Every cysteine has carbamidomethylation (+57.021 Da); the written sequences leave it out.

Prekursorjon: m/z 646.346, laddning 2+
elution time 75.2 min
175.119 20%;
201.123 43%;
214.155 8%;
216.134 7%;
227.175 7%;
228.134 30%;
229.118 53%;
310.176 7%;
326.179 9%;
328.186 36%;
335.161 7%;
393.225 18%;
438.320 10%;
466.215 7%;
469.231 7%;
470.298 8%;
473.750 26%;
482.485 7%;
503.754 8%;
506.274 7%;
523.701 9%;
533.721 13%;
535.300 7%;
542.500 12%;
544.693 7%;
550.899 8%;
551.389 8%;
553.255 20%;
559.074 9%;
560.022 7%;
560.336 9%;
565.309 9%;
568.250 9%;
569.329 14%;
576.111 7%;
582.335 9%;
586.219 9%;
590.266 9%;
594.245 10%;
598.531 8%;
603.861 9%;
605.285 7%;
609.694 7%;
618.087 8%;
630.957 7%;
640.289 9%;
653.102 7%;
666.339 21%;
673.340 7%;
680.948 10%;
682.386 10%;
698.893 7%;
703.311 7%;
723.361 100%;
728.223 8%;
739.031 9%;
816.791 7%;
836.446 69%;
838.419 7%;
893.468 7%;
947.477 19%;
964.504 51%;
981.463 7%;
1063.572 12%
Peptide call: DLVQLGLCAFR [very strong]
Modifications: only the fixed ones
Theoretical neutral mass: 1290.6754 Da
Matched intensity: 55%
Protein: Eukaryotic translation initiation factor 3 subunit C (TGME49_294620, S8GL66)
Position in protein: 612-622
Order not shown by the fragments: D1-L2, A9-F10
Ions assigned: 175.119 -> y1 | 393.225 -> y3 | 553.255 -> y4 | 666.339 -> y5 | 723.361 -> y6 | 836.446 -> y7 | 964.504 -> y8 | 1063.572 -> y9 | 229.118 -> b2 | 328.186 -> b3 | 569.329 -> b5 | 947.477 -> y8-NH3 | 310.176 -> b3-H2O | 201.123 -> a2 | 228.134 -> internal VQ

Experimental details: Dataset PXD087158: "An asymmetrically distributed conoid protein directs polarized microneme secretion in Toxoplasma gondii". The sample is from Toxoplasma gondii ME49. The sample: extract: streptavidin enrichment of biotinylated proteins, in-gel tryptic digest. Proteolysis was carried out with trypsin.